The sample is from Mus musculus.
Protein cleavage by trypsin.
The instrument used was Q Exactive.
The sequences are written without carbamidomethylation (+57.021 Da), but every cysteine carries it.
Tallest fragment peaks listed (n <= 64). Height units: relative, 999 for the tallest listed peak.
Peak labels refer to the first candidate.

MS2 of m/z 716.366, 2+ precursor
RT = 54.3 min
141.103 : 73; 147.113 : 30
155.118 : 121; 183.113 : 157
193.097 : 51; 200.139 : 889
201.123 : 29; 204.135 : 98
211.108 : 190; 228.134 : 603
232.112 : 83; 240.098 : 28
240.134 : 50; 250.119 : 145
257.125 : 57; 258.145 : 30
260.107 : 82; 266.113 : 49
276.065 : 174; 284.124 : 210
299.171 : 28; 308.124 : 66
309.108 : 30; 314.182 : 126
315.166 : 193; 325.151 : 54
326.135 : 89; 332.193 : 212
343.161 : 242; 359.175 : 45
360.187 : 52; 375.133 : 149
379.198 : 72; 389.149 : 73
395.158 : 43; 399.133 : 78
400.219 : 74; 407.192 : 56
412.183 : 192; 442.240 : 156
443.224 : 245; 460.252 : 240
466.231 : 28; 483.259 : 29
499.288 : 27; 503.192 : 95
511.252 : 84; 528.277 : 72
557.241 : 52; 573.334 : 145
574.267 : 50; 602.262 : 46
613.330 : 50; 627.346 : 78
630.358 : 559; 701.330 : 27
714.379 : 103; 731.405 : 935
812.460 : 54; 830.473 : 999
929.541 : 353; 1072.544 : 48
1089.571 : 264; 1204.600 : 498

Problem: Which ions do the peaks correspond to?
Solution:
  147.113 y1
  183.113 int VT-H2O
  200.139 a2
  201.123 int VT
  204.135 y2
  211.108 b2-NH3
  228.134 b2
  232.112 int CV-CO
  240.134 int VTG-H2O
  257.125 int QQ
  258.145 int VTG
  260.107 int CV
  276.065 int DC
  299.171 int GLQ
  314.182 y3-H2O
  315.166 a3
  325.151 b3-H2O
  326.135 b3-NH3
  332.193 y3
  343.161 b3
  359.175 int CVV
  375.133 int DCV
  389.149 int LDC
  400.219 int TGLQ
  442.240 y4-H2O
  443.224 y4-NH3
  460.252 y4
  503.192 b4
  573.334 y5
  574.267 a5
  602.262 b5
  613.330 y6-NH3
  630.358 y6
  701.330 b6
  714.379 y7-NH3
  731.405 y7
  812.460 y8-H2O
  830.473 y8
  929.541 y9
  1072.544 y10-NH3
  1089.571 y10
  1204.600 y11

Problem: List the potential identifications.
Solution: NLDCVVTGLQQGK (very strong)

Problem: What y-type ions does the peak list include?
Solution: y1, y2, y3, y4, y5, y6, y7, y8, y9, y10 and y11.